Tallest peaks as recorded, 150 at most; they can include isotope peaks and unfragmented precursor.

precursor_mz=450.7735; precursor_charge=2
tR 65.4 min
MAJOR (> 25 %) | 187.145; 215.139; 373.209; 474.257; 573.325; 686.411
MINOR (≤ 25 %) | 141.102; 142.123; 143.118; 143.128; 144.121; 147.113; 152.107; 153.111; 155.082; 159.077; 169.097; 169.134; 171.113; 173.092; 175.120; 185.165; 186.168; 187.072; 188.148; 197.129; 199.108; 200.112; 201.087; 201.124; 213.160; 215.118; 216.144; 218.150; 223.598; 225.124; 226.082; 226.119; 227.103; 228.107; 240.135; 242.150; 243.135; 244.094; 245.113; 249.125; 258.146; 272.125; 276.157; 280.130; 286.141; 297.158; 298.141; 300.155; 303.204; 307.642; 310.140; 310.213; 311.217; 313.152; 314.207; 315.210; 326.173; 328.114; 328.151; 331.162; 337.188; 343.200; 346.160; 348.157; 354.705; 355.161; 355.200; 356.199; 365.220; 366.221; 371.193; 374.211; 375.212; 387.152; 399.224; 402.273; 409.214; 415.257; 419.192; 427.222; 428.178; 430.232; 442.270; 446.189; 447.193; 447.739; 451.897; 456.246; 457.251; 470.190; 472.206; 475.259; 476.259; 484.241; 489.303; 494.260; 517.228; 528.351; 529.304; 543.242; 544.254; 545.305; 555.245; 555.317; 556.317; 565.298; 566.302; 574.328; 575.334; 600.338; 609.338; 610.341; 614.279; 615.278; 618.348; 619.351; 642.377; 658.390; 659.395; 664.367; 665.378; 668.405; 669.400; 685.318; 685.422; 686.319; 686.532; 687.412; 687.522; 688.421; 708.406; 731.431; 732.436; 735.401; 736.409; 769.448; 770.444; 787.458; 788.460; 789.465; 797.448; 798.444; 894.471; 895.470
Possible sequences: {"LTIVTPEK": 0.99}
Mods: none
Formula: C41H73N9O13
Calculated mass: 899.5328 Da
Mass error: -0.4 ppm
Explained intensity: 64%
Backbone bonds with an ion: 7 of 7
Protein's organism: Bdellovibrio bacteriovorus
Neutral mass: 899.532 Da
Residues the ladder does not order: none
Annotated peaks:
373.209 y3
187.145 a2
686.411 y6
474.257 y4
573.325 y5
215.139 b2
787.458 y7
687.412 y6 iso1
374.211 y3 iso1
788.460 y7 iso1
147.113 y1
227.103 int PE
574.328 y5 iso1
475.259 y4 iso1
171.113 int TP-CO
197.129 b2-H2O
310.213 b3-H2O
199.108 int TP
185.165 int IV-CO
456.246 y4-H2O
258.146 y2-H2O
276.157 y2
213.160 int IV
555.317 y5-H2O
188.148 a2 iso1
355.200 y3-H2O
201.124 int VT
688.421 y6 iso2
216.144 b2 iso1
314.207 int TIV
476.259 y4 iso2
375.212 y3 iso2
769.448 y7-H2O
328.151 int TPE
789.465 y7 iso2
668.405 y6-H2O
228.107 int PE iso1
556.317 y5-H2O iso1
575.334 y5 iso2
770.444 y7-H2O iso1
311.217 b3-H2O iso1
457.251 y4-H2O iso1
415.257 int TIVT
310.140 int TPE-H2O
315.210 int TIV iso1
427.222 int VTPE
186.168 int IV-CO iso1
200.112 int TP iso1
Apparently also in the isolation window: SKDDPAAVAEFAK, 3+, precursor 450.23. Ions: y2 218.150, b3 331.162, y3 365.220, b4 446.189, y4 494.260, b5 543.242, y5 565.298, b6 614.279, y6 664.367, b7 685.318, y7 735.401

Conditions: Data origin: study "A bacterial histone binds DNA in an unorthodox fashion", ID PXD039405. Recorded for this sample: organism: Bdellovibrio bacteriovorus; material: cells; extract: whole cell extract; method: Q Exactive, HCD, 120 min gradient. The proteins were cleaved with trypsin. Fragmentation was carried out by HCD.